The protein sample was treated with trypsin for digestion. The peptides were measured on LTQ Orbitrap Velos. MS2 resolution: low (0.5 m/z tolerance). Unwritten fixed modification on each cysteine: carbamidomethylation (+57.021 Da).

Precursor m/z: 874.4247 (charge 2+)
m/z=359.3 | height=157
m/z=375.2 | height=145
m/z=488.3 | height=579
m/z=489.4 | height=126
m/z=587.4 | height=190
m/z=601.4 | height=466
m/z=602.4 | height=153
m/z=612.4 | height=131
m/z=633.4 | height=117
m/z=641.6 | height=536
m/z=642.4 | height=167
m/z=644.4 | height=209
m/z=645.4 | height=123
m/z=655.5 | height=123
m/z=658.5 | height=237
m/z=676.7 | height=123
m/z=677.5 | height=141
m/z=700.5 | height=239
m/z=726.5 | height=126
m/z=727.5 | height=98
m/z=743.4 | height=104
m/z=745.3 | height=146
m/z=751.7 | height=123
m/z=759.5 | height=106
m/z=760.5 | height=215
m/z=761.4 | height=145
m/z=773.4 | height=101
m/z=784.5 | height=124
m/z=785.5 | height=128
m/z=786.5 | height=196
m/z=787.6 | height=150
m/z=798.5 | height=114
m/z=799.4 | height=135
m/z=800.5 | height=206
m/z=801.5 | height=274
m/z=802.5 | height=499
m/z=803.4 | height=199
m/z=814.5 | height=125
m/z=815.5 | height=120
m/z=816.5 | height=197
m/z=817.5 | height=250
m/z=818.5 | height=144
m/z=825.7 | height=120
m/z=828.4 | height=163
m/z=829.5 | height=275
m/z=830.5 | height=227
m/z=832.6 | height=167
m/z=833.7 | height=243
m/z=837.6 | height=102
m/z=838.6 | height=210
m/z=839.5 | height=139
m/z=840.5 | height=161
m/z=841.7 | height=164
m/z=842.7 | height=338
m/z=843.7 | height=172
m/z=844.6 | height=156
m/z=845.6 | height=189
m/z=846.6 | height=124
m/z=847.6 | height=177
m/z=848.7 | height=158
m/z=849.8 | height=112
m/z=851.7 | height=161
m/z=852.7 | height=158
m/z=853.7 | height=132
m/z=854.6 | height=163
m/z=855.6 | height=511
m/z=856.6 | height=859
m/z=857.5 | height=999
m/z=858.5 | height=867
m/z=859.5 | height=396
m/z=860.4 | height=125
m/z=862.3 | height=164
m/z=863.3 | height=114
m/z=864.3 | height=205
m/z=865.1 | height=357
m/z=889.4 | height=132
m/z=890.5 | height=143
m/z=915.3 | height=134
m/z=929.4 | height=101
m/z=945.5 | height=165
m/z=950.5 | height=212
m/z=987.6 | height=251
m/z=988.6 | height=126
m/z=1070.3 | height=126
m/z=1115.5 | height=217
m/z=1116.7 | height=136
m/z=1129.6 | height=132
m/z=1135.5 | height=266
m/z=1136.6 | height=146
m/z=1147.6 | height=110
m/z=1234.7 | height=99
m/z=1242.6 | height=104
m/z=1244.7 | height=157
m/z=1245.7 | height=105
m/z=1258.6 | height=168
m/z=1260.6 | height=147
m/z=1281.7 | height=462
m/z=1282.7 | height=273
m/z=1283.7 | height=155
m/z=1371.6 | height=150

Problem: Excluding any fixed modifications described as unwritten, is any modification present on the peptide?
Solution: Yes, namely oxidation on M4.

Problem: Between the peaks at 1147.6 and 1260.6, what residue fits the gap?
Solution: A residue mass of 113.1, that of leucine or isoleucine (L/I), matches the observed gap of 113.0.

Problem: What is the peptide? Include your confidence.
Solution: LDQM(+15.99)EQEGTVLEALR 99%

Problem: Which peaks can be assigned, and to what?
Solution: 359.3 y3+ +ALR | 488.3 y4+ +E | 601.4 y5+ +L | 700.5 y6+ +V | 801.5 y7+ +T | 858.5 y8+ +G | 987.6 y9+ +E | 1115.5 y10+ +Q | 1244.7 y11+ +E | 760.5 y13++ +QM(+15.99) | 633.4 b5+ | 1147.6 b10+ | 1260.6 b11+ +L | 784.5 y7-NH3+ | 840.5 y8-H2O+ | 929.4 b8-H2O+ | 1242.6 b11-H2O+ | 1371.6 b12-H2O+ | 865.1 precursor-H2O++ | 489.4 y4+ isotope | 602.4 y5+ isotope | 859.5 y8+ isotope | 988.6 y9+ isotope | 1116.7 y10+ isotope | 1245.7 y11+ isotope

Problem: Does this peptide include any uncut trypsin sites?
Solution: None present.

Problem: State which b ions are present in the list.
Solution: b5, b10 and b11.

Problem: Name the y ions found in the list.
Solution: y3, y4, y5, y6, y7, y8, y9, y10, y11 and y13.

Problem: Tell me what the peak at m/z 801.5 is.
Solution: m/z: 801.5 | Ion: y7+ | Description: the last 7 residues (TVLEALR), charge 1+